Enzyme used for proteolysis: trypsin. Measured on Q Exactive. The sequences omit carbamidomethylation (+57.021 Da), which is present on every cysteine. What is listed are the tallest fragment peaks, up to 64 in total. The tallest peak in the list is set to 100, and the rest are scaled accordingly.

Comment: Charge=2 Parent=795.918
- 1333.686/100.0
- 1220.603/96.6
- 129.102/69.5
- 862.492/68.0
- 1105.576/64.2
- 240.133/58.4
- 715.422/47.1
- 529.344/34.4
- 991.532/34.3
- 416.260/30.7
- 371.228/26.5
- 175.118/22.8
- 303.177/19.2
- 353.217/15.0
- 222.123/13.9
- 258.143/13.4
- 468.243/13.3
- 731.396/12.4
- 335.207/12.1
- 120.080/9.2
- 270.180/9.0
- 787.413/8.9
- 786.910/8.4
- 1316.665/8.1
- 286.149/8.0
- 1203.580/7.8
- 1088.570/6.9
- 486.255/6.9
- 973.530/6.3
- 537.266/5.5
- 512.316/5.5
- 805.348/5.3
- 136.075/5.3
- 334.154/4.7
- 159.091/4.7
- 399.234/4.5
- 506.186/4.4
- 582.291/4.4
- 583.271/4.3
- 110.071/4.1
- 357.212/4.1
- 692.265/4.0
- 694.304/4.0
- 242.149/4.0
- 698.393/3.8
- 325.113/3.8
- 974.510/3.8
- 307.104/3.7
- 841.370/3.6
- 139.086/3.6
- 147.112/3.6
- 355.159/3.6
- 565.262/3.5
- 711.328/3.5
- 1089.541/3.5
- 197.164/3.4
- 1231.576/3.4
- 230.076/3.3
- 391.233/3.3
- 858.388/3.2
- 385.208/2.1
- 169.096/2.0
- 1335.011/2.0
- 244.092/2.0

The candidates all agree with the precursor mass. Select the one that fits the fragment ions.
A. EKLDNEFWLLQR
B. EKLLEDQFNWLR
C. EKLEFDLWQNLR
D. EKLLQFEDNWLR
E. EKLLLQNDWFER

The answer is EKLDNEFWLLQR, option A. b and y ions matched to peaks: 14 for A, 6 for B, 6 for C, 6 for D and 6 for E.

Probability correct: 99%
Peak labels:
120.080  imm F
159.091  imm W
175.118  y1
230.076  DN internal
240.133  b2-H2O
242.149  LQ internal
244.092  NE internal
258.143  b2
286.149  y2-NH3
303.177  y2
334.154  FW internal
353.217  b3-H2O
357.212  KLD internal
371.228  b3
399.234  y3-NH3
416.260  y3
468.243  b4-H2O
486.255  b4
506.186  DNEF internal
512.316  y4-NH3
529.344  y4
582.291  b5-H2O
583.271  b5-NH3
698.393  y5-NH3
711.328  b6-H2O
715.422  y5
731.396  y11^2
786.910  precursor-H2O^2
787.413  precursor-H2O^2 iso1
862.492  y6
973.530  y7-H2O
974.510  y7-NH3
991.532  y7
1105.576  y8
1203.580  y9-NH3
1220.603  y9
1316.665  y10-NH3
1333.686  y10